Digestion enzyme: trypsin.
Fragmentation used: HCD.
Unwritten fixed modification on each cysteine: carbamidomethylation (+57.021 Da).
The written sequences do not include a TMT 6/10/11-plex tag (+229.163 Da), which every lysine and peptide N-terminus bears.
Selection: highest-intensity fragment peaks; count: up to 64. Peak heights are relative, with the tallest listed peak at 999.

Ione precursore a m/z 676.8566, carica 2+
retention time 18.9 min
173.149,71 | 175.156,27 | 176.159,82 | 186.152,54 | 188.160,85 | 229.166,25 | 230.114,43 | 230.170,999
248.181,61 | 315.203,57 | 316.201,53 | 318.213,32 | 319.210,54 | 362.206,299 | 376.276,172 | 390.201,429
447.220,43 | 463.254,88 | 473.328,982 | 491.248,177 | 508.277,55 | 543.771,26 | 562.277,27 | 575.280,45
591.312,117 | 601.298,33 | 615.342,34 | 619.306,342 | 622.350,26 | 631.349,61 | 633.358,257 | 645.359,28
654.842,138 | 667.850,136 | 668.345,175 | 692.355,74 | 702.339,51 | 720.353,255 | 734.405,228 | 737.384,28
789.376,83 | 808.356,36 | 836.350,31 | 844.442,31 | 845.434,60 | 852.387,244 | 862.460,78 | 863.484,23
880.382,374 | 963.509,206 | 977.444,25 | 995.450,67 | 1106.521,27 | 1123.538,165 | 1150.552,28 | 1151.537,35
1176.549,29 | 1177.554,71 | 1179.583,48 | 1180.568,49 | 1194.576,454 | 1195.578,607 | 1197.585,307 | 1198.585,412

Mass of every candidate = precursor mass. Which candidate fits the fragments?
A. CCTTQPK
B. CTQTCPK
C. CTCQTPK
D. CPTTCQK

CTQTCPK (B).

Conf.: 99%
Peak identities:
cleaved tag: 230.170
y2: 473.328
b1: 390.201
b5: 880.382
b3: 619.306
a1: 362.206
y3: 633.358
b4: 720.353
a5: 852.387
y4: 734.405
y6: 963.509
b2: 491.248
precursor-NH3(2+): 668.345
y1: 376.276
precursor-H2O(2+): 667.850
a3: 591.312
a2: 463.254
y5: 862.460
a4: 692.355
y5-NH3: 845.434
b4-H2O: 702.339
internal TQ: 230.114
b3-H2O: 601.298
b6: 977.444